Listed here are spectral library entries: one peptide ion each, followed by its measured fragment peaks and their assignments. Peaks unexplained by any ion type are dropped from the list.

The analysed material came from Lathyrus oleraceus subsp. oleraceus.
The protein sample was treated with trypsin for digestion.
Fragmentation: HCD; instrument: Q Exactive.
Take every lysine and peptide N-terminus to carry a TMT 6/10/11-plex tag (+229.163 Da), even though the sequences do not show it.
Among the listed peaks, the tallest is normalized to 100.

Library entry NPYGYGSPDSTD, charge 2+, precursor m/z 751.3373
134.045  5 <y1>
136.076  30 <immonium Y>
157.097  3 <int(SP-CO)>
161.092  8 <int(ST-CO)>
167.081  4 <int(SP-H2O)>
171.076  8 <int(ST-H2O)>
185.092  23 <int(SP)>
189.087  15 <int(ST)>
193.097  6 <int(YG-CO)>
203.066  4 <int(DS)>
213.087  60 <int(PD)>
217.082  11 <y2-H2O>
221.092  5 <int(YG)>
230.170  54 <whole tag>
233.128  7 <int(PY-CO)>
235.092  21 <y2>
261.123  4 <int(PY)>
282.108  22 <int(SPD-H2O)>
300.119  25 <int(SPD)>
304.114  6 <y3-H2O>
316.218  26 <a1>
318.144  7 <int(PYG)>
344.213  100 <b1>
365.145  7 <int(GYGS)>
401.167  3 <int(PDST)>
441.265  17 <b2>
516.194  3 <y5-H2O>
534.204  7 <y5>
576.334  20 <a3>
587.302  3 <b3-NH3>
604.329  23 <b3>
633.357  4 <a4>
661.350  51 <b4>
796.419  18 <a5>
824.414  18 <b5>
853.438  3 <a6>
881.435  21 <b6>
940.473  15 <a7>
950.456  3 <b7-H2O>
968.467  11 <b7>
Confidence: almost certain

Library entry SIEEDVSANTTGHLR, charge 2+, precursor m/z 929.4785
110.072  62 <immonium H>
158.092  8 <y1-NH3>
167.093  13 <int(GH-CO)>
175.119  52 <y1>
195.088  23 <int(GH)>
223.155  7 <int(HL-CO)>
230.170  100 <whole tag>
251.150  17 <int(HL)>
288.203  14 <y2>
289.207  38 <a1>
296.135  13 <int(TGH)>
308.171  8 <int(GHL)>
317.202  89 <b1>
402.291  27 <a2>
408.235  17 <y3-NH3>
425.263  6 <y3>
430.286  28 <b2>
465.257  7 <y4-NH3>
482.282  14 <y4>
531.334  15 <a3>
559.329  35 <b3>
583.331  8 <y5>
660.376  8 <a4>
688.372  19 <b4>
781.395  9 <y7-NH3>
798.421  6 <y7>
803.398  78 <b5>
902.469  18 <b6>
920.472  6 <precursor-H2O++>
920.971  11 <precursor-NH3++>
956.489  18 <y9>
971.488  6 <b7-H2O>
989.499  14 <b7>
1038.535  7 <y10-NH3>
1055.561  41 <y10>
1060.538  7 <b8>
1170.590  16 <y11>
1174.579  8 <b9>
1299.628  10 <y12>
1428.673  10 <y13>
Confidence: almost certain